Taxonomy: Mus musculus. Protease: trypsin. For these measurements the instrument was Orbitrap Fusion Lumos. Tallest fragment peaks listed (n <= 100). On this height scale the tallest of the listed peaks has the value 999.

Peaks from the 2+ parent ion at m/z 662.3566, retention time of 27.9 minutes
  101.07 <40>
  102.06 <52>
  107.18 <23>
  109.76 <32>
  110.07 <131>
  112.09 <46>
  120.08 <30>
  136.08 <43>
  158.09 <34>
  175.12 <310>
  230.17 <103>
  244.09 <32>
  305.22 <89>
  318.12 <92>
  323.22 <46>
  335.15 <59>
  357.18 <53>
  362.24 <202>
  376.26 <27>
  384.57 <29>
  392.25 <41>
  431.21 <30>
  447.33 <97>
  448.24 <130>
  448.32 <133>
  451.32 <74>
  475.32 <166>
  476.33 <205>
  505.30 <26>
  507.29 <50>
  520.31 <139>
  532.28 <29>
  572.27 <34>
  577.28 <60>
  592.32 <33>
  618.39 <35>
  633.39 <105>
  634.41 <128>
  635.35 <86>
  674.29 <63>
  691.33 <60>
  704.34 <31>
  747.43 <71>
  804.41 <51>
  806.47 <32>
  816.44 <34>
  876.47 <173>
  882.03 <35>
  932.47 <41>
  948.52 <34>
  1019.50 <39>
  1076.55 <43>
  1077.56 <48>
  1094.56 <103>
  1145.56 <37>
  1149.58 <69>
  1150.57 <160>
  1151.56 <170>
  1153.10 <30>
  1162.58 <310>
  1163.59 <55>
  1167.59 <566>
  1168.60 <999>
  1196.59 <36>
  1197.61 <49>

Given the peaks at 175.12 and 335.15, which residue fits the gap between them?
The two peaks differ by 160.03; this matches cysteine (C) with carbamidomethylation, residue mass 160.03.

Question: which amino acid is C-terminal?
Arginine, symbol R.

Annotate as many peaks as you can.
- 175.12: y1 +R
- 335.15: y2 +C(+57.02)
- 577.28: y4 +EL
- 691.33: y5 +N
- 804.41: y6 +L
- 932.47: y7 +Q
- 392.25: b1 +(+304.21)-S
- 520.31: b2 +Q
- 633.39: b3 +L
- 747.43: b4 +N
- 876.47: b5 +E
- 1149.58: b7 +LC(+57.02)
- 158.09: y1-17
- 318.12: y2-17
- 431.21: y3-17
- 674.29: y5-17
- 357.18: int(LNE)
- 101.07: imm(Q)
- 102.06: imm(E)
- 112.09: imm(R-17)
- 305.22: whole tag

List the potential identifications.
  (+304.21)-SQLNELC(+57.02)R (0.99)

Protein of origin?
Nesprin-1 (Syne1, Q6ZWR6), residues 3019 to 3026.

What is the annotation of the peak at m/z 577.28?
The peak at m/z 577.28 is assigned to y4, which represents the last 4 residues (ELCR), charge 1+.

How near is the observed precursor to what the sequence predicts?
The error is +3.7 ppm relative to the theoretical m/z of 662.3541.

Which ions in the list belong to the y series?
y1, y2, y4, y5, y6 and y7.